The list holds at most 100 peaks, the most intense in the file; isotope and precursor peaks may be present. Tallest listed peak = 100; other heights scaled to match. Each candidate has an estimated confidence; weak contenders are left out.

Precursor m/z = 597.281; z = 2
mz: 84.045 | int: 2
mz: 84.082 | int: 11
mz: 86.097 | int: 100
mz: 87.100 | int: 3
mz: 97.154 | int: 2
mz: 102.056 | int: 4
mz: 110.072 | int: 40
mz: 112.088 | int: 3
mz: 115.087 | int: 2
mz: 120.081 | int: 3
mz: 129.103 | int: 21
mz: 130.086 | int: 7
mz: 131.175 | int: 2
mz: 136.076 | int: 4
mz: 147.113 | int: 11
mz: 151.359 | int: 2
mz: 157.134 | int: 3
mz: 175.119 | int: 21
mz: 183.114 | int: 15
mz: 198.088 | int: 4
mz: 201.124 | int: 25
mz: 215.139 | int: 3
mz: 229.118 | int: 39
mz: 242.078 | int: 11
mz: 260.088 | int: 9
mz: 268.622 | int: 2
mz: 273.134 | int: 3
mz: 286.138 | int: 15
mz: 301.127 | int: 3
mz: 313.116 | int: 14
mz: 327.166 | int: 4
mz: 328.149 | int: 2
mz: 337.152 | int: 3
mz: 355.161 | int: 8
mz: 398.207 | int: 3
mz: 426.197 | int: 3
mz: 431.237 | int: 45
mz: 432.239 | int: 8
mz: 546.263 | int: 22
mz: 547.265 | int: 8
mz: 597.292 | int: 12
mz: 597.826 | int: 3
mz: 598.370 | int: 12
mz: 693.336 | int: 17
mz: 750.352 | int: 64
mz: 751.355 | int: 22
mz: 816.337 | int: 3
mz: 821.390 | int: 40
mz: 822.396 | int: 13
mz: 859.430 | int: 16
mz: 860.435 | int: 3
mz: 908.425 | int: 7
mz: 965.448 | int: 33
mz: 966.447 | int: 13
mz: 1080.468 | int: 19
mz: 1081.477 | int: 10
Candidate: LDGSAGFDGQAR, 99%
Modified residues: none
Chemical formula: C49H76N16O19
Monoisotopic mass: 1192.5473 Da
Source protein: ABC transporter related protein (Pden_4066, A1B9D8)
Protein's organism: Paracoccus denitrificans
Observed mass: 1192.547 Da
Order taken from the database: G9-A11
Ions assigned: y1 175.12; y4 431.24; y5 546.26; y6 693.34; y7 750.35; y8 821.39; y9 908.43; y10 965.45; y11 1080.47; b2 229.12; b3 286.14; b4-H2O 355.16; b5-H2O 426.20; a2 201.12; int. DGS-H2O 242.08; int. DGS 260.09; imm. Q-NH3 84.05; imm. L/I 86.10; imm. R-NH3 112.09; imm. F 120.08; imm. L/I+i 87.10; y4+i 432.24; y5+i 547.27; y7+i 751.36; y8+i 822.40; y10+i 966.45; y11+i 1081.48

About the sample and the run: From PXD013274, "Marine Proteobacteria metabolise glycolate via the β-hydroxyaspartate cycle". The biological source of the sample is Paracoccus denitrificans PD1222. Conditions of this sample: strain: PD1222; material: cells; time: mid-exponential phase; extract: SDS lysate, tryptic peptides (SP3). Protein digestion was performed with trypsin. The spectra were recorded on Q Exactive.